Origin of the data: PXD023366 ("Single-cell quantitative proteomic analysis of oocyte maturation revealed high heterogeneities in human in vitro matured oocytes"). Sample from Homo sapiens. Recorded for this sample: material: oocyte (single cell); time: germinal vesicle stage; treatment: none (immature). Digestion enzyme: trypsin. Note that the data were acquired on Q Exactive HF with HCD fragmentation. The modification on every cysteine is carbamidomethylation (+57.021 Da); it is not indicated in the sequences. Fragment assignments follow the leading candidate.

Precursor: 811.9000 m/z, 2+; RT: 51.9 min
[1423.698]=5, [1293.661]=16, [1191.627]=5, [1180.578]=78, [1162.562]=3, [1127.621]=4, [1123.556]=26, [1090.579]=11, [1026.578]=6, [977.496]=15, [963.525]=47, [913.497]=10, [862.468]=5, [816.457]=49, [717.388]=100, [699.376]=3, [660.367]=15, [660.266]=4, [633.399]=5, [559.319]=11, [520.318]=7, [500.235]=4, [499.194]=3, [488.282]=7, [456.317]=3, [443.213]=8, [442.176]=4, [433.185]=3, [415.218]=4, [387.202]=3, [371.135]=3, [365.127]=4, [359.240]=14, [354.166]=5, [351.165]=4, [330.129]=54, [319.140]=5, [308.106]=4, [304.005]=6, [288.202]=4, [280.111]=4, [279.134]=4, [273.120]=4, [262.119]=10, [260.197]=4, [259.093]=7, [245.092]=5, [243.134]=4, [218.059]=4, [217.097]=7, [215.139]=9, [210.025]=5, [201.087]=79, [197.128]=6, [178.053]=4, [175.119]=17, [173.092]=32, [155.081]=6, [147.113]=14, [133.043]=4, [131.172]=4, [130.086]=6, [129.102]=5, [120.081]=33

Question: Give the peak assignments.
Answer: 120.08: imm F; 133.04: imm C(cam); 173.09: a2; 175.12: y1; 201.09: b2; 215.14: internal-EL-CO; 218.06: internal-GC; 243.13: internal-EL; 259.09: internal-EE; 280.11: internal-CF-CO; 288.20: y2; 308.11: internal-CF; 330.13: b3; 359.24: y3; 365.13: internal-GCF; 415.22: a4; 443.21: b4; 488.28: y4; 500.24: b5; 559.32: y5; 660.27: b6; 660.37: y6; 699.38: y7-H2O; 717.39: y7; 816.46: y8; 963.53: y9; 1123.56: y10; 1162.56: y11-H2O; 1180.58: y11; 1293.66: y12

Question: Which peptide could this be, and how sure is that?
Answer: AEELGCFVGTAEALR
Reliability: 99%

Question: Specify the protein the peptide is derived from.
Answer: Oxytocin-neurophysin 1 (OXT, P01178), residues 60 to 74.